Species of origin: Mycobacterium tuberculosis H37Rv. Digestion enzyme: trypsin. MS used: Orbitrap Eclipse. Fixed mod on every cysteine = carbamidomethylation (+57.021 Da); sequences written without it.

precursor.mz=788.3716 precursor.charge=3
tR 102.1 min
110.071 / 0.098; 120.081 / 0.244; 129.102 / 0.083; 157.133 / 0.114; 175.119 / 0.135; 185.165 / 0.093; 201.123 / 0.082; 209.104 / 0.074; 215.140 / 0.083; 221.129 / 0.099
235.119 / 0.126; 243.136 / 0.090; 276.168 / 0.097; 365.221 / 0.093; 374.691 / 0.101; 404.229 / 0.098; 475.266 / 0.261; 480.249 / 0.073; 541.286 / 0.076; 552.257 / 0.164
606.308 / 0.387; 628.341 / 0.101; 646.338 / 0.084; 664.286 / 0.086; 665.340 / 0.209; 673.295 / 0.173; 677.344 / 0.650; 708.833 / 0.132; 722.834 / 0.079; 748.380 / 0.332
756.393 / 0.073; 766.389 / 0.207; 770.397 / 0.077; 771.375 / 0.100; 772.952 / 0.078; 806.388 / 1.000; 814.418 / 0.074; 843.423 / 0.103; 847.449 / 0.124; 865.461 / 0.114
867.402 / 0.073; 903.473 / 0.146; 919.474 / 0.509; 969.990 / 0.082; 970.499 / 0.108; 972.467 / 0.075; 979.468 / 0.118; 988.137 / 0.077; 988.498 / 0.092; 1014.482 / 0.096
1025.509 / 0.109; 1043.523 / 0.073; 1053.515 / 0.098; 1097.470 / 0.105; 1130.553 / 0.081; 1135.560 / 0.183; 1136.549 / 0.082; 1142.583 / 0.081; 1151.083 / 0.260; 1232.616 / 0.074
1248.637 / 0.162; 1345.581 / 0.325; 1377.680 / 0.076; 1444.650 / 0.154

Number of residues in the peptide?
21 residues in total.

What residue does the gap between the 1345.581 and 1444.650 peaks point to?
The match is valine (V): gap 99.069, residue mass 99.068.

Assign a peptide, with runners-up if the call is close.
FTSPHPAEFTDDVIEAMAQTR [0.99]

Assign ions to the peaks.
110.07 imm H
120.08 imm F
175.12 y1
215.14 internal IE-CO
221.13 a2
235.12 internal PH
243.14 internal IE
276.17 y2
404.23 y3
475.27 y4
552.26 b5-H2O
606.31 y5
664.29 b12-H2O++
673.30 b12++
677.34 y6
722.83 b13++
806.39 y7
867.40 b8
919.47 y8
1014.48 b9
1345.58 b12
1444.65 b13
Probable second peptide in the scan: AHQSGALTVLDACQSVPHQPVDLHELGVDFAAFSGHK (5+), giving b2 209.10, y6 646.34, b7 665.34, b8 766.39, b9 865.46, y9 979.47, y11 1135.56